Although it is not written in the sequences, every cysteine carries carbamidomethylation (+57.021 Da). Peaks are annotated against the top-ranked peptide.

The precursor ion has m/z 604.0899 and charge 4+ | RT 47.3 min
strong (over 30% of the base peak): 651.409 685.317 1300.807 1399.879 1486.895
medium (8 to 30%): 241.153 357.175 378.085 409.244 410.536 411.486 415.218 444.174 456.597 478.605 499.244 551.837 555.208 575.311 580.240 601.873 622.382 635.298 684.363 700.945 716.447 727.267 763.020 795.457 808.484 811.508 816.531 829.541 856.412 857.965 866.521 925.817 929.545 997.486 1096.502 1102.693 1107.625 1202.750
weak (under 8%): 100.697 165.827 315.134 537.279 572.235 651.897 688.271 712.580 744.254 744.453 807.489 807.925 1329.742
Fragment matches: y6 716.447 | y7 829.541 | y10++ 551.837 | y12 1300.807 | y13 1399.879 | y14 1486.895 | y15++ 808.484 | y17++ 929.545 | b4 357.175 | b7 685.317 | y7-H2O 811.508 | b11-NH3 1096.502 | int DAQ 315.134 | int DAQE 444.174
Best match: LAGDAQELESVVVTTALGVKREK (0.90)
Molecular formula: C104H181N29O36
Calculated mass: 2412.3224 Da
Mass error: +3.3 ppm
Explained intensity: 39%
Bonds covered: 10 of 22
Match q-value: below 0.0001
Species: Flavobacterium johnsoniae
Neutral mass: 2412.330 Da
Stretches of unproven order: L1-D4, A5-Q6, T14-A16, G18-K23

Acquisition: Taxon: Flavobacterium johnsoniae. The proteins had been digested by trypsin. Instrument for these spectra: timsTOF Pro.